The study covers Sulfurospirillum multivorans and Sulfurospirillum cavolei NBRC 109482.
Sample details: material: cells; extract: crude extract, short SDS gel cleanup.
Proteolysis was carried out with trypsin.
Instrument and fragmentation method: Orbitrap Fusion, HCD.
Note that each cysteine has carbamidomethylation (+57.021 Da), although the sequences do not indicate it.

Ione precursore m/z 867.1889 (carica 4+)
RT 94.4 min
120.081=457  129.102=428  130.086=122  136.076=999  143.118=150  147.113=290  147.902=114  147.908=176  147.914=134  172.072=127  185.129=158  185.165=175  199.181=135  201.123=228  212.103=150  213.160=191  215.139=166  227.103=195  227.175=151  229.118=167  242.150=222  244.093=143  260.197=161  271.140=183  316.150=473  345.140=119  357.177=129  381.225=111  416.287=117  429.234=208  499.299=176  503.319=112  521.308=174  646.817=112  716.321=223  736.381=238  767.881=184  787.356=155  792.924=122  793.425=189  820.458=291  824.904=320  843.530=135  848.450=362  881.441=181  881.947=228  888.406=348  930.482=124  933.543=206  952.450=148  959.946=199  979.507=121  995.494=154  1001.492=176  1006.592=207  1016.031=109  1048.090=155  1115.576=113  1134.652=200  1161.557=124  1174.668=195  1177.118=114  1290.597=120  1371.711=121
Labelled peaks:
imm. Y: 136.08
b3: 316.15
imm. F: 120.08
y1-18: 129.10
y16^2+: 848.45
y8: 888.41
y1: 147.11
y6: 716.32
b4: 429.23
y9: 1001.49
y7: 787.36
y1-17: 130.09
y13: 1371.71
y3: 381.23
Rank 1: SDIIVGCLSTVFSNNYPNISGILLTAGMM[Oxidation]PHK - 0.50; alternatively SDIIVGCLSTVFSNNYPNISGILLTAGM[Oxidation]MPHK - 0.40
Observed mass: 3464.726 Da